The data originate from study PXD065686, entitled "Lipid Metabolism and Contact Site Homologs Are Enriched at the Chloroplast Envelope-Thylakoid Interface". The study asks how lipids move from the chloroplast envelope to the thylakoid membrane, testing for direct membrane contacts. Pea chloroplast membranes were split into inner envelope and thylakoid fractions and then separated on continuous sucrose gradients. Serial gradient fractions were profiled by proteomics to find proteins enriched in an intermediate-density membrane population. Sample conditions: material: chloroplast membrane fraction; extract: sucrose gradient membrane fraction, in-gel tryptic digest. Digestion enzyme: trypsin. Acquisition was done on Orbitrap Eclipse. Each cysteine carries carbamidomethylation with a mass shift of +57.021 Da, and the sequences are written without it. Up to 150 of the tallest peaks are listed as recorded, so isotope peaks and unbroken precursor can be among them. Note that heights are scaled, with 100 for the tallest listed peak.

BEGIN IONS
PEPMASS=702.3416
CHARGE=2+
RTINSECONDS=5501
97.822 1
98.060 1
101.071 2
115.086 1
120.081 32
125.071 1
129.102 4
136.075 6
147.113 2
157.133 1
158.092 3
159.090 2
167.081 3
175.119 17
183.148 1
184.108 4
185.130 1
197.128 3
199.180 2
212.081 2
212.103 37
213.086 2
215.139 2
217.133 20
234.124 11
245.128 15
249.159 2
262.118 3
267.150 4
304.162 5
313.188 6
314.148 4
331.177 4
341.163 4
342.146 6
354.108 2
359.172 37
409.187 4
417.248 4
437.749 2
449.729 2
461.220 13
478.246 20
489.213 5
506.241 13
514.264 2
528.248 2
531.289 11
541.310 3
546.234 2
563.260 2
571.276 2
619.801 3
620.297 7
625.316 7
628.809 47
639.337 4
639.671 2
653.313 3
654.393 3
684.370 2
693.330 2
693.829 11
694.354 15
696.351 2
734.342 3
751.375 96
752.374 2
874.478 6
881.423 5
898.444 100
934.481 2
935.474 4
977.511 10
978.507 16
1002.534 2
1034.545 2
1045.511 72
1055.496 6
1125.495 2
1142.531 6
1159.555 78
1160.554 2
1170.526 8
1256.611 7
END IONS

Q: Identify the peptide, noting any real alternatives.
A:
#1 FPNFFGYNLER | high, 99%

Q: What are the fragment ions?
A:
898.444  y7
751.375  y6
1159.555  y9
1045.511  y8
628.809  y10^2
359.172  b3
212.103  internal-PN
120.081  F immonium
217.133  a2
478.246  a4
175.119  y1
694.354  y5
245.128  b2
506.241  b4
693.829  precursor-17^2
531.289  y4
234.124  internal-NF-28
1256.611  y10
625.316  a5
620.297  y10-17^2
136.075  Y immonium
1142.531  y9-17
342.146  b3-17
489.213  b4-17
881.423  y7-17
304.162  y2
184.108  internal-PN-28
341.163  b3-18
417.248  y3
331.177  a3
409.187  internal-NFF
653.313  b5
619.801  y10-18^2
158.092  y1-17
734.342  y6-17
262.118  internal-NF
563.260  internal-PNFFG
752.374  y6+i
1160.554  y9+i
571.276  y9-18^2
514.264  y4-17
449.729  y7^2

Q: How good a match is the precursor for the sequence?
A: Since the calculated m/z is 702.3408, the error works out to +1.2 ppm.

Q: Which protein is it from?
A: Transcription termination factor mterf5 (KIW84_014400, A0A9D5BMZ1, Pisum sativum), residues 442 to 452.